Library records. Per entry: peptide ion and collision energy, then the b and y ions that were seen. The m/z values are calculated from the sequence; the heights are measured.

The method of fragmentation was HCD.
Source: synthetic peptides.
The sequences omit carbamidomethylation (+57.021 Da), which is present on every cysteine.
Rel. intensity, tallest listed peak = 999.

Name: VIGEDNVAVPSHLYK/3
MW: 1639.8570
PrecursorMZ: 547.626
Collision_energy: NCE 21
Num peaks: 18
147.113 20 y1
213.160 256 b2
270.181 14 b3
310.176 13 y2
372.706 135 y6++
422.240 25 y7++
457.758 11 y8++
564.314 14 y10++
621.828 24 y11++
628.294 43 b6
647.351 13 y5
714.859 999 y13++
727.362 38 b7
744.404 353 y6
771.402 122 y14++
798.399 88 b8
843.472 46 y7
914.509 70 y8

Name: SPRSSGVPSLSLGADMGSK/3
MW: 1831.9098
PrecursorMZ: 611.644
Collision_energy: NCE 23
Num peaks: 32
147.113 23 y1
185.092 37 b2
234.145 11 y2
291.166 38 y3
336.177 27 b7++
384.704 76 b8++
389.692 40 y8++
422.207 52 y4
428.220 94 b9++
428.225 94 b4
433.208 47 y9++
484.762 196 b10++
489.750 24 y10++
528.278 258 b11++
537.234 54 y5
572.279 30 b6
581.792 553 y12++
584.820 86 b12++
608.271 145 y6
613.330 90 b13++
665.292 999 y7
671.347 672 b7
706.362 11 b15++
778.376 240 y8
800.393 8 b17++
855.432 102 b9
865.408 413 y9
968.516 72 b10
978.492 43 y10
1055.548 54 b11
1065.525 38 y11
1162.577 24 y12

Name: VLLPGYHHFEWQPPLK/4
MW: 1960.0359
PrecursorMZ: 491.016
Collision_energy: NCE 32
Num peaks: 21
147.113 141 y1
213.160 460 b2
227.655 77 y4++
260.197 68 y2
326.244 28 b3
357.250 257 y3
454.302 999 y4
545.940 592 y13+++
582.361 12 y5
583.635 15 y14+++
591.309 79 y9++
597.309 40 b10++
659.838 79 y10++
741.370 17 y11++
768.440 71 y6
769.881 204 y12++
818.407 429 y13++
897.483 76 y7
1044.551 72 y8
1181.610 52 y9
1193.610 15 b10

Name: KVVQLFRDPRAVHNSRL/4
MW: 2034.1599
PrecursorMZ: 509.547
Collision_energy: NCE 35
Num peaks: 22
132.102 18 y1
228.171 10 b2
288.203 1 y2
313.672 5 y5++
327.239 4 b3
350.537 27 y9+++
375.235 4 y3
398.725 2 y7++
436.279 1 b7++
476.775 5 y8++
489.278 10 y4
493.793 115 b8++
516.304 13 b13+++
525.302 999 y9++
570.317 2 y14+++
603.339 18 y15+++
626.337 7 y5
636.362 17 y16+++
725.405 4 y6
734.400 1 y12++
796.442 12 y7
986.578 3 b8

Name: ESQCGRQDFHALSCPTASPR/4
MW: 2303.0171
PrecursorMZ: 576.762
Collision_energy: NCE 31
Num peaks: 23
175.119 114 y1
217.082 30 b2
272.172 135 y2
314.674 416 y6++
359.204 413 y3
430.241 999 y4
531.289 480 y5
623.257 252 b10++
625.602 37 b16+++
628.341 610 y6
658.775 209 b11++
672.330 27 y12++
715.318 220 b12++
758.833 230 b13++
788.372 26 y7
838.849 154 b14++
875.404 71 y8
961.379 127 b8
980.449 20 y17++
988.488 34 y9
1108.448 57 b9
1245.507 31 b10
1316.544 20 b11

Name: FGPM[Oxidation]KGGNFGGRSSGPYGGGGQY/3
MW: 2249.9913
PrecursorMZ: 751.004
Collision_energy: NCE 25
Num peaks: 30
182.081 487 y1
205.097 52 b2
302.150 29 b3
310.140 143 y2
367.161 64 y3
403.187 19 b8++
424.183 40 y4
449.185 88 b4
476.721 38 b9++
481.204 46 y5
538.226 214 y6
577.280 45 b5
611.793 86 b12++
634.302 17 b6
655.309 68 b13++
691.323 62 b7
698.825 139 b14++
727.336 456 b15++
775.862 86 b16++
798.342 57 y8
805.366 36 b8
855.363 47 y9
857.394 999 b17++
885.904 530 b18++
914.415 559 b19++
942.926 608 b20++
971.437 688 b21++
1023.958 53 y21++
1035.466 756 b22++
1052.469 24 y22++

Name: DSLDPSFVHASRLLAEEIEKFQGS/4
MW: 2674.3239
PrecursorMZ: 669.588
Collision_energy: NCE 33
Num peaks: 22
106.050 92 y1
163.071 37 y2
203.066 307 b2
291.130 67 y3
316.150 58 b3
431.177 125 b4
566.293 69 y5
605.651 103 y16+++
687.697 43 y18+++
695.336 129 y6
716.708 59 y19+++
749.059 999 y20+++
787.401 264 y21+++
803.925 59 y14++
808.420 54 y7
825.096 124 y22+++
839.444 157 y15++
907.973 324 y16++
957.508 135 y17++
1031.042 52 y18++
1074.558 51 y19++
1123.084 44 y20++

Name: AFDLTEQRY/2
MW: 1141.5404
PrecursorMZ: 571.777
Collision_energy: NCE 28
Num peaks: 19
182.081 19 y1
219.113 307 b2
334.140 658 b3
338.182 65 y2
348.669 12 y5++
405.211 16 y6++
447.224 45 b4
462.725 8 y7++
466.241 191 y3
481.241 12 b8++
536.259 38 y8++
548.271 34 b5
595.283 321 y4
677.314 6 b6
696.331 835 y5
809.415 375 y6
924.442 999 y7
961.474 16 b8
1071.510 25 y8

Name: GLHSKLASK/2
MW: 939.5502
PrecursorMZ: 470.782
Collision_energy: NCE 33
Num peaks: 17
147.113 414 y1
171.113 97 b2
234.145 252 y2
305.182 160 y3
308.172 278 b3
318.695 81 b6++
385.730 955 y7++
395.204 77 b4
418.266 111 y4
442.272 34 y8++
523.299 60 b5
546.361 110 y5
633.393 606 y6
636.383 999 b6
707.420 95 b7
770.452 275 y7
794.452 68 b8

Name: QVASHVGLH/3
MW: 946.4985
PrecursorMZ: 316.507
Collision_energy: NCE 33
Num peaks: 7
156.077 999 y1
269.161 79 y2
281.658 137 y5++
325.174 75 y6++
326.182 149 y3
360.693 41 y7++
425.251 110 y4

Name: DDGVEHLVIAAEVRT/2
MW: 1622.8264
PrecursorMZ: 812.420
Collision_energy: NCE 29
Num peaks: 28
120.066 20 y1
231.061 45 b2
276.167 99 y2
288.083 264 b3
375.235 375 y3
387.151 128 b4
504.278 76 y4
516.194 56 b5
554.827 424 y10++
575.315 190 y5
619.349 167 y11++
646.352 552 y6
653.253 524 b6
668.883 32 y12++
697.394 429 y13++
754.907 204 y14++
759.436 742 y7
766.337 517 b7
858.504 999 y8
865.405 428 b8
971.588 669 y9
978.489 268 b9
1049.526 90 b10
1108.647 354 y10
1120.563 78 b11
1237.690 266 y11
1249.606 93 b12
1348.674 35 b13

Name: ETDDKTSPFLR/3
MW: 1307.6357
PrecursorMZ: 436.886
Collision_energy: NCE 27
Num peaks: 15
175.119 192 y1
231.098 17 b2
266.666 773 y4++
288.203 279 y2
310.182 54 y5++
389.167 16 b7++
424.753 47 y7++
435.271 551 y3
482.267 101 y8++
532.324 999 y4
539.780 183 y9++
590.304 61 y10++
619.356 332 y5
720.404 134 y6
777.326 16 b7

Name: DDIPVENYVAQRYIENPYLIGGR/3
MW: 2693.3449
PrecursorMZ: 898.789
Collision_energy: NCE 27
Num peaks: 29
175.119 7 y1
231.061 119 b2
289.162 36 y3
344.145 91 b3
388.227 43 y7++
402.246 25 y4
441.198 35 b4
445.248 9 y8++
515.330 27 y5
540.266 11 b5
669.309 7 b6
678.393 15 y6
725.894 44 y12++
775.446 98 y7
782.376 7 b13++
789.923 57 y13++
825.442 149 y14++
874.976 130 y15++
889.489 72 y8
946.415 10 b8
956.507 71 y16++
1013.529 152 y17++
1018.532 71 y9
1045.484 8 b9
1078.050 318 y18++
1127.584 116 y19++
1176.111 999 y20++
1232.653 8 y21++
1294.679 12 y11

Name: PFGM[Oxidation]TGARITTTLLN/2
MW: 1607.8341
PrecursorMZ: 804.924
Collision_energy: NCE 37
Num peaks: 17
133.061 999 y1
245.128 623 b2
246.145 409 y2
302.150 511 b3
417.700 126 b8++
449.185 217 b4
474.242 96 b9++
524.766 253 b10++
575.290 263 b11++
625.814 227 b12++
834.393 126 b8
947.477 99 b9
1059.616 149 y10
1160.663 134 y11
1250.620 285 b12
1363.704 146 b13
1364.720 160 y13